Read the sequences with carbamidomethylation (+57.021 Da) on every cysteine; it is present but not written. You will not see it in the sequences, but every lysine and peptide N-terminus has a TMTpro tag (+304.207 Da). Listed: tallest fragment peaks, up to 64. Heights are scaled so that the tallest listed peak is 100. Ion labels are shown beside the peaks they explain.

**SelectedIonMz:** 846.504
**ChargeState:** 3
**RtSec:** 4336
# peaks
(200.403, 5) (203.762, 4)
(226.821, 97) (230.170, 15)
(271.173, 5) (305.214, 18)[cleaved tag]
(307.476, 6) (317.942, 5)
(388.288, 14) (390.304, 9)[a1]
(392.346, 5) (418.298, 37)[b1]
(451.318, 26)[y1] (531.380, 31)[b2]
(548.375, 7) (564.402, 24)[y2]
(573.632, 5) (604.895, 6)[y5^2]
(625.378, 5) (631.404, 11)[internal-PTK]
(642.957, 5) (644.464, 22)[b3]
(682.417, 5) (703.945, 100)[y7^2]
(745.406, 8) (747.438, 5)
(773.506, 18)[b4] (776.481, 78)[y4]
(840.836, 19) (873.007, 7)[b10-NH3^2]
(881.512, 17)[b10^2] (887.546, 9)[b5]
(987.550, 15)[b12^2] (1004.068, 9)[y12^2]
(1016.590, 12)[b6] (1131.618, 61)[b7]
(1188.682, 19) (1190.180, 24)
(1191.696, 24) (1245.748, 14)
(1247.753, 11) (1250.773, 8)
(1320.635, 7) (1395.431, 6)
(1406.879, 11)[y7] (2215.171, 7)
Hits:
  LILENEDPTKPDLK (confidence 0.99)
Chemical formula: C96[13C]21H196N20[15N]6O34
Bonds covered: 11 of 13
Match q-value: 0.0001
From protein: Adventurous gliding motility protein U (agmU, Q6MMZ1)
Location: 421-434

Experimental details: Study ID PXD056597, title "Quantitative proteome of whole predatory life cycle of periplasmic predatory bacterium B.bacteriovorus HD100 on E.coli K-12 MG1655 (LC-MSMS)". The sample analysed here came from Bdellovibrio bacteriovorus HD100. Sample conditions: strain: HD100 and K-12 MG1655; material: cell pellet; genotype: wild type; medium: Ca/HEPES buffer. The proteins were cleaved with trypsin. Source instrument: Orbitrap Fusion Lumos.